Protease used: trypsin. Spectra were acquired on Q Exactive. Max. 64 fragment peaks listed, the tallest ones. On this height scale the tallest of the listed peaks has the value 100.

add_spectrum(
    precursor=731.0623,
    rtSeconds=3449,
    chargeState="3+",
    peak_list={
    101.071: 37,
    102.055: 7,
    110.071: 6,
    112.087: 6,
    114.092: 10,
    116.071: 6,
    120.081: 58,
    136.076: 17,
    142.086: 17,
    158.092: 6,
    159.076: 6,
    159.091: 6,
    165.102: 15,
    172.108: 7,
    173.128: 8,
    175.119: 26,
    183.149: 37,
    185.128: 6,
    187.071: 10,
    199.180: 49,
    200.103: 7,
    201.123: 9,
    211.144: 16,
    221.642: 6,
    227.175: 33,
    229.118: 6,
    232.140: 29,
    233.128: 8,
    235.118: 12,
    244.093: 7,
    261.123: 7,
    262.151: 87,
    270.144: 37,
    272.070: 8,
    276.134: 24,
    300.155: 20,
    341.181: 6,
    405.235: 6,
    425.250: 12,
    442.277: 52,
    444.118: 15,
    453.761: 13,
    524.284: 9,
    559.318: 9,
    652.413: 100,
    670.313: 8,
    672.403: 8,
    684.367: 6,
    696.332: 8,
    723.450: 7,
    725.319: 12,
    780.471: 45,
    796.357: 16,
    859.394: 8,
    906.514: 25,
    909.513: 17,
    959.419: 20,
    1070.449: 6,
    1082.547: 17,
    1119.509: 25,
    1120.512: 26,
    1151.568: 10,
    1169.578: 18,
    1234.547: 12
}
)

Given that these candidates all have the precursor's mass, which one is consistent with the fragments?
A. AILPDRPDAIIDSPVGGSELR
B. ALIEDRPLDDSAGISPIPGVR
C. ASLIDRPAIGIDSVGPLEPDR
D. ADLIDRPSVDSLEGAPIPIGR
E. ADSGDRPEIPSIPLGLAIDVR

D. Match counts for b and y ions: 2 for A, 2 for B, 3 for C, 13 for D and 2 for E.

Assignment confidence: 0.99
Identified fragments: y1 = 175.119, y2 = 232.140, y4 = 442.277, y4++ = 221.642, y6 = 652.413, y7 = 723.450, y8 = 780.471, y9 = 909.513, b2 = 187.071, b3 = 300.155, b6 = 684.367, b10 = 1082.547, b11 = 1169.578, y1-NH3 = 158.092, y4-NH3 = 425.250, b11-H2O = 1151.568, a2 = 159.076, E immonium = 102.055, R-NH3 immonium = 112.087